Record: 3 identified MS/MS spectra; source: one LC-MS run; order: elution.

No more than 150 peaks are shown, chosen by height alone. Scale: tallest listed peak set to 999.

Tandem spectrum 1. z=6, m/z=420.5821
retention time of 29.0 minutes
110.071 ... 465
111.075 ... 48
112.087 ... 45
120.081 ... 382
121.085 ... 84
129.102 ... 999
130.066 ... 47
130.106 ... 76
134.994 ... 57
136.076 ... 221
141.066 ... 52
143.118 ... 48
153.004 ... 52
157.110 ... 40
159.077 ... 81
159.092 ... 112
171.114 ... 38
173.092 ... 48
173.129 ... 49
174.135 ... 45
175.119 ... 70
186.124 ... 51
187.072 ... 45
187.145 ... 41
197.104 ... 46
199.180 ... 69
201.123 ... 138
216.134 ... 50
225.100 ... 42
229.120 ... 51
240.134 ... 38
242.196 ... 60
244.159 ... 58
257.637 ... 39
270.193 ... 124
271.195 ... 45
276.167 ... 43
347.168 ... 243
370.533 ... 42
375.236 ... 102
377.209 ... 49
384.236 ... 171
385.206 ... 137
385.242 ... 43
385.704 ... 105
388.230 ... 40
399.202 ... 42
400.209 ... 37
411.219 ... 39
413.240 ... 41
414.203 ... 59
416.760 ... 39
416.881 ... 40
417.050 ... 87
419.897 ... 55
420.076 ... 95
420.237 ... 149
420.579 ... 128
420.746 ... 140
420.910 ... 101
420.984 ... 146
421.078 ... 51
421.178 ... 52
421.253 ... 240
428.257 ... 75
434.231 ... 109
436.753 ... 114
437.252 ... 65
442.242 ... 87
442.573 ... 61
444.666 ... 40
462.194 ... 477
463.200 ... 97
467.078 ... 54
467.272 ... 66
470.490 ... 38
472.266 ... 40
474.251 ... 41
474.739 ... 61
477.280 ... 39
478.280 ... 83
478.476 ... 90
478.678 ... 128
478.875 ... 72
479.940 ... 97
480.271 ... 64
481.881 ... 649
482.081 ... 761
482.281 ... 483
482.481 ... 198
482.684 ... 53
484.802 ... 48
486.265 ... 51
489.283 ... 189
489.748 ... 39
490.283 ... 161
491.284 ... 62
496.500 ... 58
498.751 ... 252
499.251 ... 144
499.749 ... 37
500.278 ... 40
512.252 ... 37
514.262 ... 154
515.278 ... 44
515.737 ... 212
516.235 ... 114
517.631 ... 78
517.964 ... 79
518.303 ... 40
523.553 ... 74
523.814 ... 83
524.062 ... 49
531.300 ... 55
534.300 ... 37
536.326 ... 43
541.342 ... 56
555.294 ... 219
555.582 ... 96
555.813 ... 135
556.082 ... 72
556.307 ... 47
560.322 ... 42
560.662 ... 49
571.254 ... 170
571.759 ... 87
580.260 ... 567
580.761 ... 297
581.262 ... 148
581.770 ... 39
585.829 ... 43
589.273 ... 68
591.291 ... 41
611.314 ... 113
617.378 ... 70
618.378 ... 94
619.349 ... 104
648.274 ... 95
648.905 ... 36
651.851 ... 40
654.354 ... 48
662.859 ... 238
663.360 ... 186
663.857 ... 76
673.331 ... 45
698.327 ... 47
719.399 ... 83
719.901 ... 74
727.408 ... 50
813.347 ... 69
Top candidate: LGEKGKNIKIISKIENHEGVRR, 99%
Protein: Pyruvate kinase PKM (PKM, P14618)
Position in protein: 258-279
Measured neutral mass: 2517.449 Da
Residues the ladder does not order: L1-G2, E3-K4, G5-N7, H17-E18, G19-R21
Annotation: Imm-H at 110.071, y8++ at 498.751, y11++ at 662.859, y9++ at 555.294, y11++ iso1 at 663.360, y8++ iso1 at 499.251, y7++ at 434.231, y10++ at 619.349, y12+++ at 479.940, y11+++ at 442.242, y12++ at 719.399, y13+++ iso1 at 517.964, y13+++ at 517.631, y11++ iso2 at 663.857, b4 at 428.257, y12++ iso1 at 719.901, y1 at 175.119, y12+++ iso1 at 480.271, y11+++ iso1 at 442.573, y4++ at 244.159, b10++ at 541.342, b7 at 727.408, y6++ at 377.209, a2 at 143.118, y11-NH3++ at 654.354, Imm-H iso1 at 111.075, b9++ at 484.802, Imm-R-NH3 at 112.087, y9+++ at 370.533, y14+++ at 560.322, y13+++ iso2 at 518.303, y1-H2O at 157.110, b4-NH3 at 411.219, y8-H2O++ at 489.748, b2 at 171.114, y8++ iso2 at 499.749
Likely also present: VEREPWDGRD, 3+, precursor 420.20. Ions: b2 at 229.120, y3 at 347.168, y4 at 462.194, b4 at 514.262, b5 at 611.314, y5 at 648.274

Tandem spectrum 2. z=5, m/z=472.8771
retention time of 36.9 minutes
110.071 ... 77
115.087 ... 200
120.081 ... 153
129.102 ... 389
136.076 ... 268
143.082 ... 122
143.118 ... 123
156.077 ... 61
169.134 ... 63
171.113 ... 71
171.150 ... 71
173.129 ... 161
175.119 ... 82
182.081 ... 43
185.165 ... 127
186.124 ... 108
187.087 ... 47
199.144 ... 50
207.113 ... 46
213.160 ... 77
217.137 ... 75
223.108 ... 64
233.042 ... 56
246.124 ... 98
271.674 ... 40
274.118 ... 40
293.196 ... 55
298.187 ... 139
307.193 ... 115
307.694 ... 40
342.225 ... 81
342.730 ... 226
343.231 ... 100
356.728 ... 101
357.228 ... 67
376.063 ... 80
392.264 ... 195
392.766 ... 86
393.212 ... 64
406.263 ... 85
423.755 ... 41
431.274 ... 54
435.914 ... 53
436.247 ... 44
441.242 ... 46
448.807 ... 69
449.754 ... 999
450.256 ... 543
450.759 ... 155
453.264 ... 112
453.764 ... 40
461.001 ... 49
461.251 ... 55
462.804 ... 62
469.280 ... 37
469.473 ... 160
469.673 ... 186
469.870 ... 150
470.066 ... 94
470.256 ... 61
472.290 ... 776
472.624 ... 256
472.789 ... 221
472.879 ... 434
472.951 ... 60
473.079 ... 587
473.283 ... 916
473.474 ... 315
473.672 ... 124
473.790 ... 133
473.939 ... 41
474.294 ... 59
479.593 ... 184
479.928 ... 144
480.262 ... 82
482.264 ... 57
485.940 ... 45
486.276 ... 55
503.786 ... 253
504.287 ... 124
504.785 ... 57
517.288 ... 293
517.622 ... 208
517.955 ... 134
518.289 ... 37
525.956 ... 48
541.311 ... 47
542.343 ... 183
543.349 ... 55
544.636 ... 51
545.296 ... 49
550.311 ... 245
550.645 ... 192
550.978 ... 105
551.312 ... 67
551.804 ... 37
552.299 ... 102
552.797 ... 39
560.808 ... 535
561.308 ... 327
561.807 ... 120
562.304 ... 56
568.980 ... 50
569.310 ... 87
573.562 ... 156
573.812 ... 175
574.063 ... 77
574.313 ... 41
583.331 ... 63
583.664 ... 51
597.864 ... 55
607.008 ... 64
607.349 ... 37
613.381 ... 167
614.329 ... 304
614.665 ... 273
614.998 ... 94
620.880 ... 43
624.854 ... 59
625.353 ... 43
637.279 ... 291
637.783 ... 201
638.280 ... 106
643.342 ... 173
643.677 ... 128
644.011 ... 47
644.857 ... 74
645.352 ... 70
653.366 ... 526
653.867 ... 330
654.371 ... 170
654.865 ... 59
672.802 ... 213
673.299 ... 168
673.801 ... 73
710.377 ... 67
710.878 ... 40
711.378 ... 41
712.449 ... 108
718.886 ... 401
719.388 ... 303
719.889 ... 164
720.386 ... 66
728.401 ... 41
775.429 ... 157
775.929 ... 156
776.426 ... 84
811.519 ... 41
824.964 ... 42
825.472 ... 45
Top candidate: SLRGKAVVLMGKNTMMRKAIR, 99%
Protein: Large ribosomal subunit protein uL10 (RPLP0, P05388)
Position in protein: 46-66
Measured neutral mass: 2359.349 Da
Residues the ladder does not order: S1-K5, M15-I20
Annotation: parent^5 iso2 at 473.283, parent^5 iso1 at 473.079, y9++ at 560.808, y11++ at 653.366, parent^5 at 472.879, y12++ at 718.886, y11++ iso1 at 653.867, y9++ iso1 at 561.308, y12++ iso1 at 719.388, y13+++ at 517.288, y8++ at 503.786, y14+++ at 550.311, y13+++ iso1 at 517.622, y14+++ iso1 at 550.645, parent-NH3^5 iso1 at 469.673, y12+++ at 479.593, b5 at 542.343, y11++ iso2 at 654.371, b6 at 613.381, y12++ iso2 at 719.889, a2 at 173.129, parent-NH3^5 at 469.473, y13++ at 775.429, y13++ iso1 at 775.929, parent-NH3^5 iso2 at 469.870, y12+++ iso1 at 479.928, b6-H2O++ at 298.187, y13+++ iso2 at 517.955, internal VL-CO at 185.165, y8++ iso1 at 504.287, internal AV-CO at 143.118, y9++ iso2 at 561.807, b6++ at 307.193, y7++ at 453.264, b7 at 712.449, internal GK at 186.124, y14+++ iso2 at 550.978, y9-NH3++ at 552.299, b7++ at 356.728, parent-NH3^5 iso3 at 470.066, b8++ at 406.263, y13++ iso2 at 776.426, y1 at 175.119, y12+++ iso2 at 480.262, internal RGK at 342.225, internal VL at 213.160, y11-NH3++ at 644.857, internal AV at 171.113, internal VV-CO at 171.150, y14+++ iso3 at 551.312, b7++ iso1 at 357.228, y12-NH3++ at 710.377, y12++ iso3 at 720.386, y16+++ at 607.008, y15+++ at 583.331, b9++ at 462.804, y10++ at 624.854, y8++ iso2 at 504.785, y9++ iso3 at 562.304, b5 iso1 at 543.349, y11+++ at 435.914, y15+++ iso1 at 583.664, internal VV at 199.144, y14++ iso1 at 825.472, y11+++ iso1 at 436.247, b12++ at 620.880, y10++ iso1 at 625.353, y14++ at 824.964, y12-NH3++ iso2 at 711.378, b8 at 811.519, b5++ at 271.674, y12-NH3++ iso1 at 710.878, b6++ iso1 at 307.694, y7++ iso1 at 453.764, y9-NH3++ iso1 at 552.797, parent-H2O^5 at 469.280, y13+++ iso3 at 518.289, y9-H2O++ at 551.804

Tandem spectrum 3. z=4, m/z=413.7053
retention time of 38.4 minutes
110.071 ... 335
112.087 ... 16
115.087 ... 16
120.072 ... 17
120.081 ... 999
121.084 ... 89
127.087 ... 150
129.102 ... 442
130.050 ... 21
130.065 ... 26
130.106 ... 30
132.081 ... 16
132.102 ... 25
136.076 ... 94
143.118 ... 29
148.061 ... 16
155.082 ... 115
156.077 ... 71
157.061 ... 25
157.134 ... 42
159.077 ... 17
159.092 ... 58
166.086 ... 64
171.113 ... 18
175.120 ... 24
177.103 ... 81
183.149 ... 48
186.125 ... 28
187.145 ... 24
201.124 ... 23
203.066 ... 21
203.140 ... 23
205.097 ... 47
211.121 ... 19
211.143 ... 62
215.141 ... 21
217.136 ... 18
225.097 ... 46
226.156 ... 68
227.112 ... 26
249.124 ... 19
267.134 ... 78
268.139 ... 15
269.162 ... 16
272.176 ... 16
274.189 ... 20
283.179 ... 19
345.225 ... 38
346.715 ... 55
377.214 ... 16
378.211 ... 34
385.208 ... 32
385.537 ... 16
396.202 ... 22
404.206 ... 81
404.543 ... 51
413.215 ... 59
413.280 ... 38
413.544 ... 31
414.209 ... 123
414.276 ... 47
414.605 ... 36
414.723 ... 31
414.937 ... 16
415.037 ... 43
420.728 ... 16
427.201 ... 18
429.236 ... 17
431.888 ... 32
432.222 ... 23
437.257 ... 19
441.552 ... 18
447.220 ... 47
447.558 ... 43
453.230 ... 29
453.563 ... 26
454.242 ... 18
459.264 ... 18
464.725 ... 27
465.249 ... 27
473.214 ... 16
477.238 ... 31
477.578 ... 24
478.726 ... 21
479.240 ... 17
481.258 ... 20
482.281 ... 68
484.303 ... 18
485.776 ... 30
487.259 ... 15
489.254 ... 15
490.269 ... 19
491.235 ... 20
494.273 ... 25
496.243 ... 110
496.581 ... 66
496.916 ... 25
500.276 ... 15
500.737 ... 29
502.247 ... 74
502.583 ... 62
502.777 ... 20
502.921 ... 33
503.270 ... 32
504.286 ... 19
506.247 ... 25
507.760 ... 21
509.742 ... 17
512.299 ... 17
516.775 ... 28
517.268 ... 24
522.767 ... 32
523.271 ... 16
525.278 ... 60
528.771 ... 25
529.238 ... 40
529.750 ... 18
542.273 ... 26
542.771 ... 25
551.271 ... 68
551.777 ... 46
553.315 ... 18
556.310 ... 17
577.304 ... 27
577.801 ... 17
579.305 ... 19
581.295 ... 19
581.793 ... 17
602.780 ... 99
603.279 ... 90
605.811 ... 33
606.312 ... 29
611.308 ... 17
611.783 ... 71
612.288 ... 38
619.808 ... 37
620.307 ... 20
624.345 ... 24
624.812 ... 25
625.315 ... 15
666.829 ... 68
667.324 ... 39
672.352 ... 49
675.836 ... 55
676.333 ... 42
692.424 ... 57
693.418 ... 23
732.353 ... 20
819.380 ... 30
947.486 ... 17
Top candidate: FGPKGFGRGGAESHTF, 99%
Protein: Cysteine-rich protein 1 (CRIP1, P50238)
Position in protein: 61-76
Measured neutral mass: 1650.792 Da
Residues the ladder does not order: G7-G10
Annotation: Imm-F at 120.081, Imm-H at 110.071, internal GP-CO at 127.087, internal GP at 155.082, b15+++ at 496.243, y12-H2O++ at 602.780, y12-H2O++ iso1 at 603.279, Imm-F iso1 at 121.084, a2 at 177.103, y2 at 267.134, y15+++ at 502.247, y12++ at 611.783, parent+++ at 551.271, y13-H2O++ at 666.829, internal PK at 226.156, b15+++ iso1 at 496.581, y1 at 166.086, y15+++ iso1 at 502.583, y13++ at 675.836, b2 at 205.097, internal SH at 225.097, y13++ iso1 at 676.333, y12++ iso1 at 612.288, y15+++ iso2 at 502.921, y10-H2O++ at 500.737, internal KG at 186.125, b11++ at 516.775, b15+++ iso2 at 496.916, b13++ at 624.812, b11-H2O++ at 507.760, y4 at 491.235, b10++ at 481.258, internal GPK at 283.179, b12++ at 581.295, y2-H2O at 249.124, y10++ at 509.742, b12++ iso1 at 581.793, Imm-R-NH3 at 112.087, y4-H2O at 473.214, b5 at 487.259, b13++ iso1 at 625.315, y2 iso1 at 268.139

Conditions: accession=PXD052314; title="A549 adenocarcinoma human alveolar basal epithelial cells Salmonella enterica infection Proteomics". Organisms in this study: Escherichia coli and Homo sapiens. Conditions of this sample: strain: A549; material: cells. Data were acquired on peptides that had not been treated with a protease. Instrument = Orbitrap Exploris 480; fragmentation = HCD.